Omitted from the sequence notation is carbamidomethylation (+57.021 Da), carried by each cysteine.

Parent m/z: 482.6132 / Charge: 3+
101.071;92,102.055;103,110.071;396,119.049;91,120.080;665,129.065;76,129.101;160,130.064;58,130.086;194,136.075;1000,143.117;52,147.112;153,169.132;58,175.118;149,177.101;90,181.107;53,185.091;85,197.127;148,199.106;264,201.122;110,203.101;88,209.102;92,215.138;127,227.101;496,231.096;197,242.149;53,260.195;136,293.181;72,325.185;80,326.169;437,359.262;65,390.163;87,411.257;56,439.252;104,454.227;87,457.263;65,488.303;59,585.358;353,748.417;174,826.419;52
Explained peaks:
147.112	y1
260.195	y2
359.262	y3
488.303	y4
585.358	y5
293.181	y5++
748.417	y6
129.065	b2
242.149	b3
129.101	y1-H2O
130.086	y1-NH3
325.185	b4-H2O
454.227	b5-H2O
101.071	a2
326.169	int(PEV)
390.163	int(YPE)
439.252	int(PEVI)
457.263	int(ITEL)
102.055	Imm-E
136.075	Imm-Y
Best match: GAITELIYPEVIK
Confidence: secure
Modified residues: none
Molecular formula: C68H112N14O20
Error: +0.0 ppm
Protein: Serine/threonine protein phosphatase 2A regulatory subunit (Bma-pptr-1, A0A7I4KMN3)
Protein positions: 129-141
Taxon: Brugia malayi
Precursor neutral mass: 1444.818 Da
Residues whose order the peaks leave open: G1-A2, T4-I7

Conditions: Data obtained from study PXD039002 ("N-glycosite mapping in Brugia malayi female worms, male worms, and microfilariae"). The sample analysed here came from Brugia malayi. Conditions of this sample: material: microfilariae; time: microfilariae; treatment: PNGase F deglycosylation in 18O water; extract: total tryptic peptides (no enrichment). Protein digestion was performed with trypsin. Mass spectrometer Q Exactive, fragmentation HCD.